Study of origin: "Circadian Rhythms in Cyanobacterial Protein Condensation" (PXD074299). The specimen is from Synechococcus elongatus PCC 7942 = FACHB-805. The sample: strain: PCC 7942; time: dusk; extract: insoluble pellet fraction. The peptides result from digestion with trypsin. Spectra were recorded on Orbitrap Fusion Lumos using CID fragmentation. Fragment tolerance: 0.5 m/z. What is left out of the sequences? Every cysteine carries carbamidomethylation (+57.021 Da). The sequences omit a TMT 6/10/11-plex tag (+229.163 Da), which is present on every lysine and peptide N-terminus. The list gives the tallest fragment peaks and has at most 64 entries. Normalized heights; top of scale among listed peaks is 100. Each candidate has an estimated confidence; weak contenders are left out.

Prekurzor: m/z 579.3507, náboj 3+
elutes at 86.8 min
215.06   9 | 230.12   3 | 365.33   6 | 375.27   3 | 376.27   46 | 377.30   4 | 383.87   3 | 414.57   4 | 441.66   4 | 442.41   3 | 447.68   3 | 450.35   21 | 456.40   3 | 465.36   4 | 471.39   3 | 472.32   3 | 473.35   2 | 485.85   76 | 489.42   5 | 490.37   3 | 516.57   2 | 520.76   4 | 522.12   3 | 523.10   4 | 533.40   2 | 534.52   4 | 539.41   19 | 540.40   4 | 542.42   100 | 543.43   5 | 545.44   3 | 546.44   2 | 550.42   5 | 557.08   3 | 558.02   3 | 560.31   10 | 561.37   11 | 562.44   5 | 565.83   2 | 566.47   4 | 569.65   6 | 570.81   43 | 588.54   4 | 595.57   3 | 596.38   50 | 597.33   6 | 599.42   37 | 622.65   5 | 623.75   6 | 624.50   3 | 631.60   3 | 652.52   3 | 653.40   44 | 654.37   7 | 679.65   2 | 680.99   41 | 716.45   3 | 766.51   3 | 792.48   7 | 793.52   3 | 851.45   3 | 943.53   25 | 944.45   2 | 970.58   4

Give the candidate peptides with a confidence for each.
SDAVLLAAIGGYK
How sure: confident, 99%

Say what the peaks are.
376.27: y1
539.41: y2
596.38: y3
653.40: y4
766.51: y5
450.35: b7²⁺
970.58: b8
485.85: b8²⁺
542.42: b9²⁺
570.81: b10²⁺
599.42: b11²⁺
680.99: b12²⁺
377.30: y1 iso1
540.40: y2 iso1
597.33: y3 iso1
654.37: y4 iso1

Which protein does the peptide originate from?
3-isopropylmalate dehydrogenase (leuB, Q31N34), residues 68 to 80.

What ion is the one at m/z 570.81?
That's b10²⁺ at m/z 570.81, in other words the first 10 residues (SDAVLLAAIG), charge 2+.

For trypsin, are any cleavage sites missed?
Count: 0.